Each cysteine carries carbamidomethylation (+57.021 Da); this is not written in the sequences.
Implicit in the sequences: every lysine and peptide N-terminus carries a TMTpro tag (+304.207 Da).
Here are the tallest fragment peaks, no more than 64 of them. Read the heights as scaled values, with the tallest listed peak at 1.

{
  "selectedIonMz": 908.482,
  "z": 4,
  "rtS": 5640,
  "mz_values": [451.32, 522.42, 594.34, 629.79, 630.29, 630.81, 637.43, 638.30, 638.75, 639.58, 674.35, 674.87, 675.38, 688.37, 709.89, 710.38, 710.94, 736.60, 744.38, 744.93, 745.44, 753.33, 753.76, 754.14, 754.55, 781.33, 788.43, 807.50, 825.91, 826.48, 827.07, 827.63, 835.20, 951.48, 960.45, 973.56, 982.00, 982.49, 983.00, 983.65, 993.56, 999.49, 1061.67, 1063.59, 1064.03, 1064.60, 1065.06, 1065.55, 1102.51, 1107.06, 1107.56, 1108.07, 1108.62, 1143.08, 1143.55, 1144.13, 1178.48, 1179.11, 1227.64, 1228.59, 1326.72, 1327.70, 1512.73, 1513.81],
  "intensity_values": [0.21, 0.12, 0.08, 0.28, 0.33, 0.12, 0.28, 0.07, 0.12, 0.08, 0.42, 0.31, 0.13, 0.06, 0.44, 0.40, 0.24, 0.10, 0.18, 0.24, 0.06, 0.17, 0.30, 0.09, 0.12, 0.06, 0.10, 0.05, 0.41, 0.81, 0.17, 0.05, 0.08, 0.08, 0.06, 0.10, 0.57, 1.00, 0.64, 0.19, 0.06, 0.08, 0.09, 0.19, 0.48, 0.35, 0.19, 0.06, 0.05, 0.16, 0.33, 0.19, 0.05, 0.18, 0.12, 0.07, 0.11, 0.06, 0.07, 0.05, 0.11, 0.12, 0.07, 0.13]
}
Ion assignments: y1 (451.32), y2 (522.42), y3 (637.43), y3 M+1 (638.30), b4 (688.37), b12 2+ (709.89), y4 (736.60), y5 (807.50), y16 2+ (982.49), y7 (993.56), y17 2+ (1064.03), b19-H2O 2+ (1064.60), y18 2+ (1107.56), y19 2+ (1143.08), y20 2+ (1178.48), y27-H2O 2+ (1512.73)
Candidate: GQVVTEDATAAASYPAPVITDIYGEAVDAK
Confidence: probable, 90%
Competing matches: n/a
Mods: only the fixed ones
Neutral mass: 3629.899 Da

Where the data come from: Sample organism: Streptomyces formicae. The sample: material: whole-cell biomass; medium: SFM agar; time: 5 days growth. Cleavage enzyme: trypsin. Measured on Orbitrap Eclipse (CID). Fragment m/z values are accurate only to about 0.5.